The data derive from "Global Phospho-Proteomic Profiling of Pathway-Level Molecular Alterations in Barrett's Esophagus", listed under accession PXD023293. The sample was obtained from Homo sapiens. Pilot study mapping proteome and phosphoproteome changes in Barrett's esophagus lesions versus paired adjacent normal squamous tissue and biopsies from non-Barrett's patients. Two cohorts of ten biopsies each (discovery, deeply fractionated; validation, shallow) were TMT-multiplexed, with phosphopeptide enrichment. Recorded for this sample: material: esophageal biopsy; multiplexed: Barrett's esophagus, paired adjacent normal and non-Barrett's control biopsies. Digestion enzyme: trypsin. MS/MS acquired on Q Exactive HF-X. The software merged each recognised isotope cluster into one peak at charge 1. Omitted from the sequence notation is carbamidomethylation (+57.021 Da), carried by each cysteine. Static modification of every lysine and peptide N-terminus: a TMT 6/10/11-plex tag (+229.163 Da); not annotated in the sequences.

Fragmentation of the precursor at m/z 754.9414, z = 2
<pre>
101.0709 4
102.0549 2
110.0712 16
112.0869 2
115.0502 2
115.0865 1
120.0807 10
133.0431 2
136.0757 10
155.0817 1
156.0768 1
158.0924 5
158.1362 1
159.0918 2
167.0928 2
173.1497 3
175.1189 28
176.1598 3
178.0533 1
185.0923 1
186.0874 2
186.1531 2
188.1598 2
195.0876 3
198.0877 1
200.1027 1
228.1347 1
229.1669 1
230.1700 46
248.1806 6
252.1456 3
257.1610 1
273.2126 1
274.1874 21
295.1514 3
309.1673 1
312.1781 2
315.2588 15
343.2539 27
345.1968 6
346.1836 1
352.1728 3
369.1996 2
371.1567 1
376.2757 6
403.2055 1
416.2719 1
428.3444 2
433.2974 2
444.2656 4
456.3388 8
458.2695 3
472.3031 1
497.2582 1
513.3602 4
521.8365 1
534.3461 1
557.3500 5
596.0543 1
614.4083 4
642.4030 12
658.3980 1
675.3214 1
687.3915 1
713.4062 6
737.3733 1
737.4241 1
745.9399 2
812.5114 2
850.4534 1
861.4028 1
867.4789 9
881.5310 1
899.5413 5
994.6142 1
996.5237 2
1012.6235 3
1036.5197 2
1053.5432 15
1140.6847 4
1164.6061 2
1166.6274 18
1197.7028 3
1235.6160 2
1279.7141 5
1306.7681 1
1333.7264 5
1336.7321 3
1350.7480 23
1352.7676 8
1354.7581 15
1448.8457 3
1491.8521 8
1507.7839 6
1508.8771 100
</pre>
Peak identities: y1+ 175.1189, y2+ 312.1781, y3+ 369.1996, y4+ 497.2582, y8+ 867.4789, y9+ 996.5237, y10+ 1053.5432, y11+ 1166.6274, b1+ 343.2539, b2+ 456.3388, b3+ 513.3602, b4+ 642.4030, b6+ 812.5114, b7+ 899.5413, b8+ 1012.6235, b9+ 1140.6847, b10+ 1197.7028, y1-NH3+ 158.0924, y2-NH3+ 295.1514, y3-NH3+ 352.1728, y7-NH3+ 737.3733, y8-NH3+ 850.4534, y10-NH3+ 1036.5197, b7-H2O+ 881.5310, b8-H2O+ 994.6142, a1+ 315.2588, a2+ 428.3444, a4+ 614.4083, prec-H2O++ 745.9399, prec+ 1508.8771, imm Q 101.0709, imm E 102.0549, imm H 110.0712, imm R-NH3 112.0869, whole tag 230.1700
Putative peptide: LLGELGSLQGHR
Certainty: 0.99
Molecular formula: C63[13C]4H114N19[15N]O19
Calculated monoisotopic mass: 1507.8674 Da
Precursor mass error: +0.6 ppm
Share of listed intensity explained: 62%
Species: Homo sapiens
Residues whose order the peaks leave open: L5-G6